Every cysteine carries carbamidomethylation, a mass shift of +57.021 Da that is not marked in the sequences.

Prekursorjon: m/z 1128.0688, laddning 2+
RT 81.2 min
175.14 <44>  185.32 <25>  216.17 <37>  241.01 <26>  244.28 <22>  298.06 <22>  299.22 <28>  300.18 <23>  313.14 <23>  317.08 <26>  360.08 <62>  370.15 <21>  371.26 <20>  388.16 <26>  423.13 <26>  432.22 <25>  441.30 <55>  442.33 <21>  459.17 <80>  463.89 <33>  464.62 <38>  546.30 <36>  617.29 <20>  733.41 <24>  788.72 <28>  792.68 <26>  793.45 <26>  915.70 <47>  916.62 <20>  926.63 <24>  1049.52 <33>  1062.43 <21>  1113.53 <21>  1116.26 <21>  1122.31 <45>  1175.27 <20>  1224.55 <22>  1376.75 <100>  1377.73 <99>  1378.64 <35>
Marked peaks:
- 175.14: y1
- 216.17: b2
- 299.22: b3-H2O
- 317.08: b3
- 360.08: y3
- 370.15: b4-H2O
- 388.16: b4
- 441.30: y4-H2O or b5-H2O
- 459.17: b5 or y4
- 546.30: y5
- 1049.52: y10
- 1376.75: y13
- 1377.73: y13 isotope
Top candidate: SQTAAYGSLPTEGTVFVSVANR
Estimated confidence: 98%
Close rivals: none
Precursor error: +0.0 ppm; Matched intensity: 48%; Bond coverage: 8 of 21; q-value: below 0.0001; From protein: Carbamoyl phosphate synthase large chain (carB, A0QWS5); Position in protein: 960-981; Species: Mycolicibacterium smegmatis

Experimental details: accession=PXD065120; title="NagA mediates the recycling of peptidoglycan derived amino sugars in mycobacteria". In terms of species, the sample is from Mycolicibacterium smegmatis. Sample details: material: whole cells; medium: Middlebrook 7H9; time: mid-exponential phase (OD600 0.8); genotype: wild type. Digestion enzyme: trypsin. Source instrument: Orbitrap Fusion. Low-resolution MS/MS; allow 0.5 m/z on fragment masses.